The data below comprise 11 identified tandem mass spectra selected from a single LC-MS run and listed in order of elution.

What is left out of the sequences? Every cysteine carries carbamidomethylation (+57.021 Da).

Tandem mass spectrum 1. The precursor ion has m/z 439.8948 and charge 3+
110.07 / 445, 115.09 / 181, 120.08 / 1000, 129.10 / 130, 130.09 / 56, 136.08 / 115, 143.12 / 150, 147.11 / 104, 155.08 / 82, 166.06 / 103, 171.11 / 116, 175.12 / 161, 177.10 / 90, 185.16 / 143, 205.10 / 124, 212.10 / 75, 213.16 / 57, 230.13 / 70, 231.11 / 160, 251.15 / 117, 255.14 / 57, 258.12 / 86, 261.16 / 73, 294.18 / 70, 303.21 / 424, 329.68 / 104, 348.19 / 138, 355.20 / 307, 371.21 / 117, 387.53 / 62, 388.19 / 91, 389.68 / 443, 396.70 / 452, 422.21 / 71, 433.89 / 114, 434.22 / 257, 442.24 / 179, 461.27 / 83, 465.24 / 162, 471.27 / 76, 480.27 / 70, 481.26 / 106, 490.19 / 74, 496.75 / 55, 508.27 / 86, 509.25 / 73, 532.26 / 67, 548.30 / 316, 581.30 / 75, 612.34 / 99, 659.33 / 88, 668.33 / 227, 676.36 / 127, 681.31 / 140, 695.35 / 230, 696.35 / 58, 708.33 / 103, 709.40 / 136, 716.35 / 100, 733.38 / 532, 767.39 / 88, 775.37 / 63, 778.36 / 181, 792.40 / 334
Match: QFIHPNYDKR - very strong
Formula: C60H88N18O16
Mass error: +0.0 ppm
Taxon: Rattus norvegicus
Stretches of unproven order: Q1-F2, Y7-D8
Explained peaks: 175.12 y1; 303.21 y2; 581.30 y4; 695.35 y5; 792.40 y6; 396.70 y6^2; 465.24 y7^2; 348.19 y8^3; 775.37 y6-NH3; 388.19 y6-NH3^2; 258.12 b2-H2O; 371.21 b3-H2O; 508.27 b4-H2O; 509.25 b4-NH3; 433.89 p-H2O^3; 434.22 p-NH3^3; 659.33 p^2; 212.10 int. PN; 251.15 int. IH; 490.19 int. PNYD; 110.07 immonium H; 120.08 immonium F; 136.08 immonium Y

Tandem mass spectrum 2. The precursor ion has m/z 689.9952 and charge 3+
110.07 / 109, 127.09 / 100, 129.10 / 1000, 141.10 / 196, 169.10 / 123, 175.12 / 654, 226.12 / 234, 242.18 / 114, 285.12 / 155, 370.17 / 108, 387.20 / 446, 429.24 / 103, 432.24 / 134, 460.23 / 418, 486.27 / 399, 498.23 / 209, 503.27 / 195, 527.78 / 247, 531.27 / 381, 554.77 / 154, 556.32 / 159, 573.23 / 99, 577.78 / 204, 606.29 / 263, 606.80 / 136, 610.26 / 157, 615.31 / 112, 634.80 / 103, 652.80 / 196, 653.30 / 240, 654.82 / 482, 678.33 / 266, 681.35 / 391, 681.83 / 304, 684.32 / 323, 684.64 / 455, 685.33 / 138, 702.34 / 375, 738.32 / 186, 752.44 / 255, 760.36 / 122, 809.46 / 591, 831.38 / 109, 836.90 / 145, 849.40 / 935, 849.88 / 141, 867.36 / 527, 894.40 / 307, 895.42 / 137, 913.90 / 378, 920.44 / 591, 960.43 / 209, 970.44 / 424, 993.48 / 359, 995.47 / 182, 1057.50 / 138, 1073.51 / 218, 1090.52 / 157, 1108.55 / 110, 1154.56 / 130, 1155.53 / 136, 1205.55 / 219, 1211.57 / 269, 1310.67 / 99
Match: KLEEEMAELKEQCSTSR - very strong
Formula: C83H142N24O33S2
Mass error: +1.2 ppm
Stretches of unproven order: E3-M6, C13-S16
Explained peaks: 175.12 y1; 610.26 y5; 738.32 y6; 867.36 y7; 995.47 y8; 498.23 y8^2; 1108.55 y9; 554.77 y9^2; 654.82 y11^2; 913.90 y15^2; 970.44 y16^2; 242.18 b2; 760.36 b6; 831.38 b7; 960.43 b8; 1073.51 b9; 1090.52 y9-H2O; 684.32 p-NH3^3

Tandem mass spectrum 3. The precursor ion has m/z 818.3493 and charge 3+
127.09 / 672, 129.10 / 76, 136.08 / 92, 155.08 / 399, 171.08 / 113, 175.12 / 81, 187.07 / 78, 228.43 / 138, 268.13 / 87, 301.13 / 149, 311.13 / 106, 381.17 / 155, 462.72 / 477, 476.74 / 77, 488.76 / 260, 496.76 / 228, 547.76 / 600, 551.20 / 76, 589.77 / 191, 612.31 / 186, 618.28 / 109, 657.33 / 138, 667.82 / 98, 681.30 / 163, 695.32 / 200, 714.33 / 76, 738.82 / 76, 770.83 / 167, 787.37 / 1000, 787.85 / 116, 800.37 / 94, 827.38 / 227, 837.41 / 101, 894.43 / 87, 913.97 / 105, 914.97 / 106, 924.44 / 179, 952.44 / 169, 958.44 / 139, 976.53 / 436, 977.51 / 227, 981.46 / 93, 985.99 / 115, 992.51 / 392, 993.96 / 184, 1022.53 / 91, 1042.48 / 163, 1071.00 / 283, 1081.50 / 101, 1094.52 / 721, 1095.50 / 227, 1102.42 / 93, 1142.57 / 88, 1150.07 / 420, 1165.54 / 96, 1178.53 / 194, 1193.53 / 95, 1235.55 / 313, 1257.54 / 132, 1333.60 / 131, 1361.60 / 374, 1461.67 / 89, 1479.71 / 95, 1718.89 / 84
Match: YHPSSGDCQSVGPEDDFEASLR - strong
Formula: C102H149N29O40S
Mass error: +1.0 ppm
Taxon: Rattus norvegicus
Stretches of unproven order: Y1-H2, P3-S10, D16-L21
Explained peaks: 175.12 y1; 837.41 y7; 952.44 y8; 1081.50 y9; 1178.53 y10; 589.77 y10^2; 1235.55 y11; 618.28 y11^2; 667.82 y12^2; 301.13 b2; 551.20 b10-H2O^2; 136.08 immonium Y

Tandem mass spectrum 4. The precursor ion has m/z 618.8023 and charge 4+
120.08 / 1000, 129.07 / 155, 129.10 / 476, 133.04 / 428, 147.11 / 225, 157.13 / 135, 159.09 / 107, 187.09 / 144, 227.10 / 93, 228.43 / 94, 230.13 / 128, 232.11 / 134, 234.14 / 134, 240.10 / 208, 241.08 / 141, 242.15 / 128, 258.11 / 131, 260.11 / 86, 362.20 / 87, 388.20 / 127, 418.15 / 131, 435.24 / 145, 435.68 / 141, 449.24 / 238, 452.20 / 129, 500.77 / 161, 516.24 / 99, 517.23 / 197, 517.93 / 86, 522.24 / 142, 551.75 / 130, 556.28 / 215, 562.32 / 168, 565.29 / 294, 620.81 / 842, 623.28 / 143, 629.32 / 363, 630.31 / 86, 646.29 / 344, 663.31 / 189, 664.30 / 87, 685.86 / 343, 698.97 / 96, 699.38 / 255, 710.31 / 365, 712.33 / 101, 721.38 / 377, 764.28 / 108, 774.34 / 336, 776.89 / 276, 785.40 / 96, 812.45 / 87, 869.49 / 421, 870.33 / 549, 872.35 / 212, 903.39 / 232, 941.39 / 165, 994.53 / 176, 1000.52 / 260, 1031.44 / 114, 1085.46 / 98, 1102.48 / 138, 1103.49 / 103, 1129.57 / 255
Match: KVCEEQEQALQEMGLHLSQSK - very strong
Formula: C102H170N30O37S2
Mass error: +0.7 ppm
Taxon: Rattus norvegicus
Stretches of unproven order: K1-C3
Explained peaks: 147.11 y1; 234.14 y2; 362.20 y3; 449.24 y4; 562.32 y5; 699.38 y6; 812.45 y7; 869.49 y8; 435.24 y8^2; 1000.52 y9; 500.77 y9^2; 1129.57 y10; 565.29 y10^2; 629.32 y11^2; 685.86 y12^2; 721.38 y13^2; 785.40 y14^2; 388.20 b3; 517.23 b4; 646.29 b5; 774.34 b6; 903.39 b7; 452.20 b7^2; 1031.44 b8; 1102.48 b9; 551.75 b9^2; 129.10 y1-H2O; 556.28 y10-H2O^2; 620.81 y11-NH3^2; 776.89 y14-NH3^2; 1085.46 b9-NH3; 663.31 b11-H2O^2; 232.11 int. VC-CO; 242.15 int. LQ; 260.11 int. VC; 133.04 immonium C(cam)
Probable second peptide in the scan: AWCVSCFACSTCNTK, 3+, precursor 617.91. Ions: 418.15 b3; 522.24 y4; 623.28 y5; 710.31 y6; 764.28 b6

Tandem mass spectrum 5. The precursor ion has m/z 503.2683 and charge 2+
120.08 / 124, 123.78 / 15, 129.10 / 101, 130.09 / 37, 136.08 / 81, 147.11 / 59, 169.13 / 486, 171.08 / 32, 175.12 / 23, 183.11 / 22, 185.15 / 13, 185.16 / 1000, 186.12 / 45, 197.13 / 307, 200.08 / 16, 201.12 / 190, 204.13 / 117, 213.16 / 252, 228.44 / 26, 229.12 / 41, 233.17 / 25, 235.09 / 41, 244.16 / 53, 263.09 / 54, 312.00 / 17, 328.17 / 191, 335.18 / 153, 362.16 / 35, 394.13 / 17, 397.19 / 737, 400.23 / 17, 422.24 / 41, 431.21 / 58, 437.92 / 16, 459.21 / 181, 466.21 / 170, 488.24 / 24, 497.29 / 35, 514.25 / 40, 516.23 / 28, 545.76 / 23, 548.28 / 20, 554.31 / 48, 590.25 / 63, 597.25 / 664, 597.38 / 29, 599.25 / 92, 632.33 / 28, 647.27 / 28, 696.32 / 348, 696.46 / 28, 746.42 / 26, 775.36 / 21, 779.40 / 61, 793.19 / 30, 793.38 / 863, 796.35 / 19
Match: VIPVMMMGK - very strong
Formula: C44H80N10O10S3
Mass error: -0.1 ppm
Taxon: Rattus norvegicus
Stretches of unproven order: V1-I2
Explained peaks: 147.11 y1; 204.13 y2; 335.18 y3; 466.21 y4; 597.25 y5; 696.32 y6; 793.38 y7; 397.19 y7^2; 213.16 b2; 129.10 y1-H2O; 130.09 y1-NH3; 186.12 y2-H2O; 185.16 a2; 169.13 int. PV-CO; 197.13 int. PV; 235.09 int. MM-CO; 263.09 int. MM; 328.17 int. PVM; 362.16 int. VMM; 394.13 int. MMM; 459.21 int. PVMM; 590.25 int. PVMMM; 647.27 int. PVMMMG

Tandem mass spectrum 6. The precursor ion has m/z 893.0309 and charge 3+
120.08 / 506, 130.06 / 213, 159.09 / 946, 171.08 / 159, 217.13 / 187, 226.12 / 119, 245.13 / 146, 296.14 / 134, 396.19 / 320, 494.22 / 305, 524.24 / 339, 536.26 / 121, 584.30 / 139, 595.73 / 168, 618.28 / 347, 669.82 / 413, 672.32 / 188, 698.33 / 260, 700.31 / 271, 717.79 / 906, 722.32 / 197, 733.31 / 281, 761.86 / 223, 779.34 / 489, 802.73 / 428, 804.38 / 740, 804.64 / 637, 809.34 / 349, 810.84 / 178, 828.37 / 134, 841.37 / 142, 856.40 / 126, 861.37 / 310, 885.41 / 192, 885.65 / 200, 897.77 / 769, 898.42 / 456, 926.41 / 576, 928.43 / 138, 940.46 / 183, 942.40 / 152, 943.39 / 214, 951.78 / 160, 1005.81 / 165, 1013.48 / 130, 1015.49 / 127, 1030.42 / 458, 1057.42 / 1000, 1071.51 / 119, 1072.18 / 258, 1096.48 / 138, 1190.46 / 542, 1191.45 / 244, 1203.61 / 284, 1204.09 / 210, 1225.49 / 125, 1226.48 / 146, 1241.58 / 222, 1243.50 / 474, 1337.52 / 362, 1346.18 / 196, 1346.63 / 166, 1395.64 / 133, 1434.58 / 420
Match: [-17.0265]-QPSQCKETDWPFCSDEDWNHK - strong
Formula: C115H157N31O40S2
Mass error: +2.4 ppm
Taxon: Rattus norvegicus
Stretches of unproven order: Q1-T8, E16-D17, W18-K21
Explained peaks: 584.30 y4; 828.37 y6; 943.39 y7; 1030.42 y8; 1190.46 y9; 595.73 y9^2; 1337.52 y10; 1434.58 y11; 717.79 y11^2; 810.84 y12^2; 942.40 b8; 1057.42 b9; 1243.50 b10; 1225.49 b10-H2O; 1226.48 b10-NH3; 120.08 immonium F; 159.09 immonium W

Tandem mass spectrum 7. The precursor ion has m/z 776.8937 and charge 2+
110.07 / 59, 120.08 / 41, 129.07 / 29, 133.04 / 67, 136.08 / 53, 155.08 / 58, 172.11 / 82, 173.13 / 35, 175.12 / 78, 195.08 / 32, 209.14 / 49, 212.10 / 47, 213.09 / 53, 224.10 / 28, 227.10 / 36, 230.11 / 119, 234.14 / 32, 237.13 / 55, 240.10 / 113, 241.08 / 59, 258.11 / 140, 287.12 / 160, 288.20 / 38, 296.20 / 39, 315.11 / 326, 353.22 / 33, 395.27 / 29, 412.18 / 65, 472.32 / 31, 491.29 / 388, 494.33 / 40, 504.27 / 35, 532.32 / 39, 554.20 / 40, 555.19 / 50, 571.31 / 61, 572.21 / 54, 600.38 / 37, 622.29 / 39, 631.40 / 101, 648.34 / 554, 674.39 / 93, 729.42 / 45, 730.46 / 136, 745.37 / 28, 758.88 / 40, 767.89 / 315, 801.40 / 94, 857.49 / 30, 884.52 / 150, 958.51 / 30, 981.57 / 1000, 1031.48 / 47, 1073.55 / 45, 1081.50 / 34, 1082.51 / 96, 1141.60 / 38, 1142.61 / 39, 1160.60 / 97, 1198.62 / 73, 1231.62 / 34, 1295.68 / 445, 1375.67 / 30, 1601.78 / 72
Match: QEPGCPPLGLESLR - very strong
Formula: C66H109N19O22S
Mass error: +0.8 ppm
Taxon: Rattus norvegicus
Stretches of unproven order: Q1-E2, P7-L8, G9-S12
Explained peaks: 175.12 y1; 288.20 y2; 674.39 y6; 884.52 y8; 981.57 y9; 491.29 y9^2; 1141.60 y10; 571.31 y10^2; 1198.62 y11; 1295.68 y12; 648.34 y12^2; 258.11 b2; 412.18 b4; 572.21 b5; 240.10 b2-H2O; 241.08 b2-NH3; 554.20 b5-H2O; 555.19 b5-NH3; 230.11 a2; 767.89 p-H2O^2; 155.08 int. PG; 227.10 int. EP; 315.11 int. PGC; 133.04 immonium C(cam); 1142.61 y10 iso1

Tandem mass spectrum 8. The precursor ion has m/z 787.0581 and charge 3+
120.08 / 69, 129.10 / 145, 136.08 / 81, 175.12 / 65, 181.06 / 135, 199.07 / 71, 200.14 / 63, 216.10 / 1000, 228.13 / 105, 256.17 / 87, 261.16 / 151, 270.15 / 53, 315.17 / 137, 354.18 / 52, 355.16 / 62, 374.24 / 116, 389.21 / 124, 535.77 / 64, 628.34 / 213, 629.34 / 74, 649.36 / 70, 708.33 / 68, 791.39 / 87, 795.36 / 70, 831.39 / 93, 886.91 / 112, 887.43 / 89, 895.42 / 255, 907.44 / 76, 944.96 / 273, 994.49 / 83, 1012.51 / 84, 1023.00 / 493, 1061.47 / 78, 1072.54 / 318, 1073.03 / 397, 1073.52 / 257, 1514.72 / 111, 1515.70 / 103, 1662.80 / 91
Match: SQVGVVQFSDYNKEEFQLNK - very strong
Formula: C105H159N27O35
Mass error: +1.4 ppm
Taxon: Rattus norvegicus
Stretches of unproven order: S1-Q2, S9-K13, F16-Q17, N19-K20
Explained peaks: 261.16 y2; 374.24 y3; 649.36 y5; 907.44 y7; 1514.72 y12; 831.39 y13^2; 895.42 y14^2; 944.96 y15^2; 994.49 y16^2; 1023.00 y17^2; 1072.54 y18^2; 216.10 b2; 315.17 b3; 791.39 b14^2; 129.10 y1-H2O; 886.91 y14-NH3^2; 199.07 b2-NH3; 354.18 b4-H2O; 355.16 b4-NH3; 200.14 int. QV-CO; 228.13 int. QV; 256.17 int. VGV; 120.08 immonium F; 136.08 immonium Y

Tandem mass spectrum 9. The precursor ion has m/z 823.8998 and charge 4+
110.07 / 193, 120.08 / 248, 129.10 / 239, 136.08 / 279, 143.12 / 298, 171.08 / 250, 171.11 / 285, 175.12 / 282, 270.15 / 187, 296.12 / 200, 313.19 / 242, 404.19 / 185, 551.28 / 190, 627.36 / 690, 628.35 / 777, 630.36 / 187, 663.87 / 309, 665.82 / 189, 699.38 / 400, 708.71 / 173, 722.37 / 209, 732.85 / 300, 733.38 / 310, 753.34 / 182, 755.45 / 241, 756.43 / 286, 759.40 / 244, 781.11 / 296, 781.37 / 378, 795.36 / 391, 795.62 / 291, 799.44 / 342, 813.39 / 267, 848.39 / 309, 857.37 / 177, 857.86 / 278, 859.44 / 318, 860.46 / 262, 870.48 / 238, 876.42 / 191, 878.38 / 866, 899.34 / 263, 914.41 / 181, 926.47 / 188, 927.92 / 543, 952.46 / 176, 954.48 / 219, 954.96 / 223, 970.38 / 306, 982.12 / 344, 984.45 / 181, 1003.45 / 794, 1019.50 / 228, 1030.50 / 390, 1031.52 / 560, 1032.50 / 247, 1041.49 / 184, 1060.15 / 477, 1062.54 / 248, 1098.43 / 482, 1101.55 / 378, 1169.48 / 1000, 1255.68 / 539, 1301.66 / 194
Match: [-17.0265]-QAGAYHCQAQAPDTAAASLAAPVSLHVSYTPR - strong
Formula: C143H218N42O46S
Mass error: -0.9 ppm
Taxon: Rattus norvegicus
Stretches of unproven order: Q1-Q8, P12-A15, S18-L19, P22-L25, V27-P31
Explained peaks: 175.12 y1; 722.37 y6; 859.44 y7; 1255.68 y11; 628.35 y11^2; 663.87 y12^2; 699.38 y13^2; 799.44 y15^2; 870.48 y17^2; 1062.54 y21^2; 708.71 y21^3; 899.34 b8; 970.38 b9; 1098.43 b10; 1169.48 b11; 110.07 immonium H; 136.08 immonium Y

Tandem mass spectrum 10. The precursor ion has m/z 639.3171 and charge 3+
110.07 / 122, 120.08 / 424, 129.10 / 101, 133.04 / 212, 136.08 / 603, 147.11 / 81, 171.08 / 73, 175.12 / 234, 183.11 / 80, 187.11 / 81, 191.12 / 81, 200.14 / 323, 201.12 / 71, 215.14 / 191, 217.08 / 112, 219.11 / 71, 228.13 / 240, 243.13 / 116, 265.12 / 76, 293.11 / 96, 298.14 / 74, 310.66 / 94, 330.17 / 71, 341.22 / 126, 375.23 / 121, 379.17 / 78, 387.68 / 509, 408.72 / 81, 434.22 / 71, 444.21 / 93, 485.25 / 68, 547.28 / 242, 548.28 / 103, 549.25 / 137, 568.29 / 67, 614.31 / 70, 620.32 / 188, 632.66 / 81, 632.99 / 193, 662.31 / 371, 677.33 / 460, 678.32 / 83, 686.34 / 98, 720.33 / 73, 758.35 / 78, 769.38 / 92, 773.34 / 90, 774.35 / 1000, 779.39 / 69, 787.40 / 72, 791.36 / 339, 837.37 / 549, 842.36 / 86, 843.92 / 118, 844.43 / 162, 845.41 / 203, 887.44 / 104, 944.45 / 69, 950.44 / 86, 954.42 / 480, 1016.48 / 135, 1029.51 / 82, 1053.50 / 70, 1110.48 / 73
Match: DTVQLETLELPQDCVR - very strong
Formula: C80H134N22O30S
Mass error: -3.2 ppm
Stretches of unproven order: D1-T2, V3-Q4, L5-E6, P11-Q12, C14-V15
Explained peaks: 175.12 y1; 434.22 y3; 549.25 y4; 774.35 y6; 387.68 y6^2; 887.44 y7; 1016.48 y8; 217.08 b2; 444.21 b4; 686.34 b6; 787.40 b7; 1029.51 b9; 379.17 y6-NH3^2; 298.14 b3-H2O; 769.38 b7-H2O; 341.22 int. VQL; 133.04 immonium C(cam)
Probable second peptide in the scan: FASEIVDTVYEDGDSIR, 3+, precursor 639.30. Ions: 219.11 b2; 375.23 y3; 547.28 y5; 662.31 y6; 791.36 y7; 954.42 y8

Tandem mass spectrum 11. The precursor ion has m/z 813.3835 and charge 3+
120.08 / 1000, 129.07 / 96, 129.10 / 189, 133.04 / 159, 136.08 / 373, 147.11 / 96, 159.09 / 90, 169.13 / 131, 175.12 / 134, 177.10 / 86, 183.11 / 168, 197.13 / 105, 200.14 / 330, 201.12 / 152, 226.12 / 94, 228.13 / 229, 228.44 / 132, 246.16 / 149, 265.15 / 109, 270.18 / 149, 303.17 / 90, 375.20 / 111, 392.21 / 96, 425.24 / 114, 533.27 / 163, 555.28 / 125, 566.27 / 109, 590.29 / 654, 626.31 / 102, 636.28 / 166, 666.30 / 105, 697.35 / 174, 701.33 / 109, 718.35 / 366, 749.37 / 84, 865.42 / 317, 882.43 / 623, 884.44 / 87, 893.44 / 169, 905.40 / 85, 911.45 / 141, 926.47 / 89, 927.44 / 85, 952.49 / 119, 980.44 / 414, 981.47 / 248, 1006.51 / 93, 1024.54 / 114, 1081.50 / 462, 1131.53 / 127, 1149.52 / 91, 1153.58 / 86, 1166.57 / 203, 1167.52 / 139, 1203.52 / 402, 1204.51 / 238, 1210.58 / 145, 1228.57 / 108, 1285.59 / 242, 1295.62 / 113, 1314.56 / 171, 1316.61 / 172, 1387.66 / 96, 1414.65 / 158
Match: QVPVLDDGSLEGFTDFQGSAEAR - very strong
Formula: C105H160N28O39
Mass error: -4.5 ppm
Taxon: Rattus norvegicus
Stretches of unproven order: Q1-V2, P3-S9, S19-A20
Explained peaks: 175.12 y1; 246.16 y2; 375.20 y3; 533.27 y5; 590.29 y6; 718.35 y7; 865.42 y8; 980.44 y9; 1081.50 y10; 1228.57 y11; 1285.59 y12; 1414.65 y13; 228.13 b2; 911.45 b9; 1024.54 b10; 1153.58 b11; 1210.58 b12; 701.33 y7-NH3; 749.37 b7-H2O; 893.44 b9-H2O; 1006.51 b10-H2O; 200.14 a2; 169.13 int. VP-CO; 183.11 int. SL-H2O; 197.13 int. VP; 201.12 int. SL; 425.24 int. PVLD; 120.08 immonium F

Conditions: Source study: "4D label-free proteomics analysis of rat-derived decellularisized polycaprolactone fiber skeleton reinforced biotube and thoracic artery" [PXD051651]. The sample was prepared from Rattus norvegicus. The study profiles the proteins in two decellularized rat-derived scaffolds to judge their capacity to induce vascular regeneration as vascular grafts. It compares a decellularized polycaprolactone fiber skeleton reinforced biotube with decellularized thoracic artery using label-free proteomics. Decellularized scaffolds trypsin-digested; peptides separated on EASY-nLC 1000 nano-UHPLC, NSI ionization, analysed label-free (4D) on Orbitrap Exploris 480. Digestion: trypsin. MS/MS fragmentation: HCD.